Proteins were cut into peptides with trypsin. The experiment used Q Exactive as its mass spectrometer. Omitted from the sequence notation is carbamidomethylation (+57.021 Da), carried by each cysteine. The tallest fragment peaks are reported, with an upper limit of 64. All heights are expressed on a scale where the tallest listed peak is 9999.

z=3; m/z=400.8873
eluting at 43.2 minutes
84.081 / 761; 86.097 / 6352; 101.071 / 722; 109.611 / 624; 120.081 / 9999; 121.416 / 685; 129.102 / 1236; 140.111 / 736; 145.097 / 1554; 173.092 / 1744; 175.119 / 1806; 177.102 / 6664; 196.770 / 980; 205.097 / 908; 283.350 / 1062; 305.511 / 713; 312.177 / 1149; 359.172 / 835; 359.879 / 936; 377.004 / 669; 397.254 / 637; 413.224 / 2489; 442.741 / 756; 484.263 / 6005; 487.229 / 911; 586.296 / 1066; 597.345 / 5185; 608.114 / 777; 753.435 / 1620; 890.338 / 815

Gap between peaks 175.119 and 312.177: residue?
Delta = 137.058; match: histidine (H) (residue mass 137.059).

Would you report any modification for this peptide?
None.

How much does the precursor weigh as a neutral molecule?
Neutral mass = 3 × (m/z − 1.00728) = 1199.640 Da.

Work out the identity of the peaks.
y(1) = 175.119, y(2) = 312.177, y(3) = 413.224, y(4) = 484.263, y(5) = 597.345, y(7) = 753.435, b(2) = 205.097, b(4)-H2O = 359.172, b(6)-H2O = 487.229, b(7)-H2O = 586.296, a(2) = 177.102, TA-CO internal = 145.097, TA internal = 173.092, L/I immonium = 86.097, F immonium = 120.081

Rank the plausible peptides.
GFTAAGVIATHR
Confidence: confident, 99%
Other candidates: none in contention

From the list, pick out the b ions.
b2.

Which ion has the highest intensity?
m/z: 120.081 | Ion: F immonium | Description: the immonium ion of phenylalanine

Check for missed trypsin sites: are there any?
Count: 0.

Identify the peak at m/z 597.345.
m/z 597.345, ion y(5), the last 5 residues (IATHR), charge 1+.